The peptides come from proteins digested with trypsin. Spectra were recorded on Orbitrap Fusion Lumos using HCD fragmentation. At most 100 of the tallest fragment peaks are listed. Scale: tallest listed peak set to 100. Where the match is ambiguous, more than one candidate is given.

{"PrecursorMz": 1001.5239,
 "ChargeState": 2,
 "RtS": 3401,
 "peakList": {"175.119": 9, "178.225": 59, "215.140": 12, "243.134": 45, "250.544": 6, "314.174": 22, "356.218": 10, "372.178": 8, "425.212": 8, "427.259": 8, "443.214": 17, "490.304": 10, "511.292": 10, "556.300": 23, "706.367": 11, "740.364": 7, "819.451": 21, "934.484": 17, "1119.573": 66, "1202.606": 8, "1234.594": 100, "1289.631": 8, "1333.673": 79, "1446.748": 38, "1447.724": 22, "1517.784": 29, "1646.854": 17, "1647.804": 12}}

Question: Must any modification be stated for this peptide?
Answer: No, none.

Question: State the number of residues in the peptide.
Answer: 18 amino acid residues.

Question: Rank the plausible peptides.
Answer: {"IEIEALVDGQDLSETLTR": "very high, 99%"}

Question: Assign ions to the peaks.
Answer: 175.119: y1, 490.304: y4, 706.367: y6, 819.451: y7, 934.484: y8, 1119.573: y10, 1234.594: y11, 1333.673: y12, 1446.748: y13, 1517.784: y14, 1646.854: y15, 243.134: b2, 356.218: b3, 556.300: b5, 215.140: a2, 314.174: internal IEA, 372.178: internal EIE, 427.259: internal IEAL, 443.214: internal EIEA

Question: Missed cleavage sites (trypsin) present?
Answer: Missed cleavages: none.

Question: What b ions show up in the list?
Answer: b2, b3 and b5.